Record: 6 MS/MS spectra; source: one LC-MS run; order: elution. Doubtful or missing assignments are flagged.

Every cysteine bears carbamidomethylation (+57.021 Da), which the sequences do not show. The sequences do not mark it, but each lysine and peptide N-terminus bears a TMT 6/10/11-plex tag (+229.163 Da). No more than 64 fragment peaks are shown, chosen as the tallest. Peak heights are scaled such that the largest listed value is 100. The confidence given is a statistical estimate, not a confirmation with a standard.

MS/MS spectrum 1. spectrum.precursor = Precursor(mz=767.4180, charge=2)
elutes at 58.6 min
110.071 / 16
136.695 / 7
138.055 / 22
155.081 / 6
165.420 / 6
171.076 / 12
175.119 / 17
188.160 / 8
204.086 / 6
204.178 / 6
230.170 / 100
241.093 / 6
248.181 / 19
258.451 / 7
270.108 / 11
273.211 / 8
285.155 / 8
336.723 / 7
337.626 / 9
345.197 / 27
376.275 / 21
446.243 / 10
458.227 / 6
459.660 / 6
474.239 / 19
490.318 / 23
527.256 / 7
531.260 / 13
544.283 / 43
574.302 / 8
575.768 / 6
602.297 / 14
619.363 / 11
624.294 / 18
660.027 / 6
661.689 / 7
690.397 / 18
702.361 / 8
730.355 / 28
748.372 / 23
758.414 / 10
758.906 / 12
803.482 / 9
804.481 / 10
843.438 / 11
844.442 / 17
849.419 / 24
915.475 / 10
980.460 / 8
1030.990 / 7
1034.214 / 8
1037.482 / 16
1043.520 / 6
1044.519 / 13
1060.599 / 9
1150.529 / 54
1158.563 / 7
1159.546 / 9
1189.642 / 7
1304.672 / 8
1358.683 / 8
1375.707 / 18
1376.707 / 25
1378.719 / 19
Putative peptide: DEGAQLAENK at M+1
Certainty: 0.99
Competing matches: none found
Formula: C59[13C]8H111N15[15N]2O23
Intensity explained: 39%
Backbone bonds with an ion: 9 of 9
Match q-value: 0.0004
Precursor neutral mass: 1532.821 Da (M+1 peak)
Interpreted peaks:
376.275  y1
490.318  y2
619.363  y3
690.397  y4
803.482  y5
345.197  b1
474.239  b2
531.260  b3
602.297  b4
730.355  b5
843.438  b6
1043.520  b8
446.243  a2
574.302  a4
702.361  a5
230.170  cleaved tag
804.481  y5 isotope
844.442  b6 isotope
1044.519  b8 isotope

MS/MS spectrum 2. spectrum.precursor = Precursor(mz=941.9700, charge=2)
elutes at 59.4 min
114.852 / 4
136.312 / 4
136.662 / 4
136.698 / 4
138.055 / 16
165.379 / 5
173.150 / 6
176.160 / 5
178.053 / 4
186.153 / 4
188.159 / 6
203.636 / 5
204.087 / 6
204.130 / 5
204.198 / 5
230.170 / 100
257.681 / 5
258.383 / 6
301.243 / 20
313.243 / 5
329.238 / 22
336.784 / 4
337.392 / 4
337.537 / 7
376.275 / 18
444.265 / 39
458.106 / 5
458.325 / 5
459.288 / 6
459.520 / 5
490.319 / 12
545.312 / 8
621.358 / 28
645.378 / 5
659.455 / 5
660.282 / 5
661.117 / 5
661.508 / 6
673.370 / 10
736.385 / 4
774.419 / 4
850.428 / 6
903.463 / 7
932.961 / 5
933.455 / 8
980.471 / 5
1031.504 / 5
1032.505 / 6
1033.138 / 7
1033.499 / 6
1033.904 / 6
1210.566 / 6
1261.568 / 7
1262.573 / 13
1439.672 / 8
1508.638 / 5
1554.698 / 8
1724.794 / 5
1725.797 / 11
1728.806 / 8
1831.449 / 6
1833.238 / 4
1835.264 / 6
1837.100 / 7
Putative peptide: VDTQTEENDMNK at M+1
Certainty: 0.99
Competing matches: none found
Formula: C71[13C]8H130N18[15N]2O30S
Intensity explained: 57%
Backbone bonds with an ion: 11 of 11
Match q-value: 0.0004
Precursor neutral mass: 1881.925 Da (M+1 peak)
Interpreted peaks:
376.275  y1
490.319  y2
621.358  y3
736.385  y4
850.428  y5
329.238  b1
444.265  b2
545.312  b3
673.370  b4
774.419  b5
903.463  b6
1032.505  b7
1261.568  b9
301.243  a1
645.378  a4
932.961  parent-NH3++
230.170  cleaved tag
933.455  parent-NH3++ isotope
1033.499  b7 isotope
1262.573  b9 isotope

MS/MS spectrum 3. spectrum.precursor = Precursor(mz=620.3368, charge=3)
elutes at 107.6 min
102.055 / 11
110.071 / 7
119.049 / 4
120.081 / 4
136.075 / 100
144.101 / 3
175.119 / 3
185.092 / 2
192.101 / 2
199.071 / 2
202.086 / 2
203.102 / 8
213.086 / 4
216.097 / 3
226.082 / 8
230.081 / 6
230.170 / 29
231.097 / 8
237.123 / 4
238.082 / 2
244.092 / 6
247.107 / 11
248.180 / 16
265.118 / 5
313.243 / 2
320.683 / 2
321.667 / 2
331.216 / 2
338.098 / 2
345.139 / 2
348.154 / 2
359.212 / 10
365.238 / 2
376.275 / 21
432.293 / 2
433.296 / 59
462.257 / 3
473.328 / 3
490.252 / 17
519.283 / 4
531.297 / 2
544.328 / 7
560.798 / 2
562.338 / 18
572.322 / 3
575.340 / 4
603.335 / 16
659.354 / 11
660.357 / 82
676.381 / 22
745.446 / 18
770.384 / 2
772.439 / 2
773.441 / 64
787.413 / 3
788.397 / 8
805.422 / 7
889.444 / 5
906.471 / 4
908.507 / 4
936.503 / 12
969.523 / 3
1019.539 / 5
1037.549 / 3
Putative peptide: EMLALYTENEGK at M+3
Certainty: 0.99
Competing matches: none found
Formula: C76[13C]8H136N16[15N]2O26S
Intensity explained: 72%
Backbone bonds with an ion: 9 of 11
Precursor neutral mass: 1857.989 Da (M+3 peak)
Interpreted peaks:
376.275  y1
433.296  y2
562.338  y3
676.381  y4
805.422  y5
906.471  y6
359.212  b1
490.252  b2
603.335  b3
544.328  y3-H2O
659.354  y4-NH3
787.413  y5-H2O
788.397  y5-NH3
889.444  y6-NH3
331.216  a1
462.257  a2
575.340  a3
203.102  int(TE-CO)
213.086  int(TE-H2O)
216.097  int(EN-CO)
226.082  int(EN-H2O)
231.097  int(TE)
237.123  int(YT-CO)
244.092  int(EN)
247.107  int(YT-H2O)
265.118  int(YT)
345.139  int(TEN)
102.055  E immonium
136.075  Y immonium
230.170  cleaved tag
660.357  y4-NH3 isotope

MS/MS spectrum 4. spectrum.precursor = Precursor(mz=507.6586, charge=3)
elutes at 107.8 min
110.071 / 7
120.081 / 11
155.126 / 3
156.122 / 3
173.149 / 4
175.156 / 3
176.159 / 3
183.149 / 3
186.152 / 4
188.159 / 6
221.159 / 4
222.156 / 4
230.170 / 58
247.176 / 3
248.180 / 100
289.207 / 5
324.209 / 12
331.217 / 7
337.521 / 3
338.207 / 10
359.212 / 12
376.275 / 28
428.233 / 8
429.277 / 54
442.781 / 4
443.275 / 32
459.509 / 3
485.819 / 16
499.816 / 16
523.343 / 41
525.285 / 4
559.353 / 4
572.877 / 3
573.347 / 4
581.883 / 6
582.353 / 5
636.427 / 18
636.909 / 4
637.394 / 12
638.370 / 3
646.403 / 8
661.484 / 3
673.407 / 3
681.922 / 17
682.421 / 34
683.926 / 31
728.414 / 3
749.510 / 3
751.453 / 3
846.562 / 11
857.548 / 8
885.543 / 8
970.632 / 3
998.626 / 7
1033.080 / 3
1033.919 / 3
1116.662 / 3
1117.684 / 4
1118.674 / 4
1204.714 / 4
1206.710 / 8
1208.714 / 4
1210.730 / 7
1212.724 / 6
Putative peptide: LSRQ[+0.9840]GIIFK
Certainty: 0.80
Competing matches: PKNSLFK (0.05)
Precursor neutral mass: 1519.954 Da
Interpreted peaks (top candidate):
376.275  y1
523.343  y2
636.427  y3
749.510  y4
443.275  b6++
998.626  b7
499.816  b7++
573.347  b8++
120.081  F immonium
230.170  cleaved tag

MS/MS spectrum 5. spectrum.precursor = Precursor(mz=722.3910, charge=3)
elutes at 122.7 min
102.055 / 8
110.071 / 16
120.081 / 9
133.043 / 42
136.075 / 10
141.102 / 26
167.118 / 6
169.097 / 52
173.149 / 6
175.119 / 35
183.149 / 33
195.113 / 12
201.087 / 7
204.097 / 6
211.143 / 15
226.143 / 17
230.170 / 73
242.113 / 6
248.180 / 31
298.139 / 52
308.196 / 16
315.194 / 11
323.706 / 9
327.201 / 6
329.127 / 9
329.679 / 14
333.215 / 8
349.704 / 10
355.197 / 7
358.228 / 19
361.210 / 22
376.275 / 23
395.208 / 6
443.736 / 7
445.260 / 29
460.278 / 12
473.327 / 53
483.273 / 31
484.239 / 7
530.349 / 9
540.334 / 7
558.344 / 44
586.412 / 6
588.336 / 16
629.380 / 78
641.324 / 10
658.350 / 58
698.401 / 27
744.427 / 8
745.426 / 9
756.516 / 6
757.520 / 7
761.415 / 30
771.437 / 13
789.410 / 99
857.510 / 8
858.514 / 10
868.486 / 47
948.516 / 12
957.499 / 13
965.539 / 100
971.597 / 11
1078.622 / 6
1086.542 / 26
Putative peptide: QSLACPAELPPLPSGLER at M+1
Certainty: 0.99
Competing matches: none found
Formula: C92[13C]4H159N24[15N]O29S
Intensity explained: 74%
Backbone bonds with an ion: 12 of 17
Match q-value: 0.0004
Precursor neutral mass: 2164.151 Da (M+1 peak)
Interpreted peaks:
175.119  y1
658.350  y6
329.679  y6++
771.437  y7
868.486  y8
965.539  y9
483.273  y9++
1078.622  y10
358.228  b1
445.260  b2
558.344  b3
629.380  b4
789.410  b5
957.499  b7
1086.542  b8
641.324  y6-NH3
948.516  y9-NH3
540.334  b3-H2O
530.349  a3
761.415  a5
141.102  int(PA-CO)
167.118  int(PP-CO)
169.097  int(PA)
183.149  int(LP-CO)
195.113  int(PP)
201.087  int(AE)
211.143  int(LP)
242.113  int(PSG)
298.139  int(PAE)
308.196  int(LPP)
329.127  int(ACP)
355.197  int(LPSG)
484.239  int(PSGLE)
102.055  E immonium
133.043  C(cam) immonium
230.170  cleaved tag

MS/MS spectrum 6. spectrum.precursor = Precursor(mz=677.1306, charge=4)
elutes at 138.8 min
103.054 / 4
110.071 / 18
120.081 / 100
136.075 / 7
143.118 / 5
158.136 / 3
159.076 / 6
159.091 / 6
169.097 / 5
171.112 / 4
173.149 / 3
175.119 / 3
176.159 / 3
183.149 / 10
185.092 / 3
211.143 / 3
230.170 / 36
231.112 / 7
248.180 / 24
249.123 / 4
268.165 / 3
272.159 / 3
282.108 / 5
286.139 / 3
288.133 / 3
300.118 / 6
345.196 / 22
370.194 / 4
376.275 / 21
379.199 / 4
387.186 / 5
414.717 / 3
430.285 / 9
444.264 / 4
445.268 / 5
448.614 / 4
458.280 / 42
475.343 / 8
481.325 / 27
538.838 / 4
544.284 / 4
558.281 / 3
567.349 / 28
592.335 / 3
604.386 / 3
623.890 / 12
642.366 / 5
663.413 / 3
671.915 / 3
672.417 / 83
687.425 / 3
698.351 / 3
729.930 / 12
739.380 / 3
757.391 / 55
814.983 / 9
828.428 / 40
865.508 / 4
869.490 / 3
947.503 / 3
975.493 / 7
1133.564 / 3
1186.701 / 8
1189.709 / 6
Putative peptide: DIPSDAFTGLDPLGDKEVK at M+1
Certainty: 0.99
Competing matches: none found
Formula: C113[13C]12H201N24[15N]3O38
Intensity explained: 82%
Backbone bonds with an ion: 17 of 18
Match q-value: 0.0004
Precursor neutral mass: 2704.493 Da (M+1 peak)
Interpreted peaks:
376.275  y1
475.343  y2
604.386  y3
481.325  y4++
538.838  y5++
567.349  y6++
623.890  y7++
672.417  y8++
448.614  y8+++
729.930  y9++
814.983  y11++
865.508  y12++
345.196  b1
458.280  b2
642.366  b4
757.391  b5
828.428  b6
975.493  b7
1133.564  b9
663.413  y8-H2O++
739.380  b5-H2O
430.285  a2
947.503  a7
143.118  int(GL-CO)
159.076  int(TG)
171.112  int(GL)
183.149  int(IP-CO)
185.092  int(PS)
211.143  int(IP)
231.112  int(FT-H2O)
249.123  int(FT)
268.165  int(PLG)
272.159  int(TGL)
282.108  int(PSD-H2O)
286.139  int(GLD)
300.118  int(PSD)
387.186  int(TGLD)
869.490  int(PLGDKE)
120.081  F immonium
230.170  cleaved tag

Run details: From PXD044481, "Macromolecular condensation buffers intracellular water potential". Species of origin: Mus musculus. Proteins were subjected to digestion with trypsin. Measured on Q Exactive (HCD).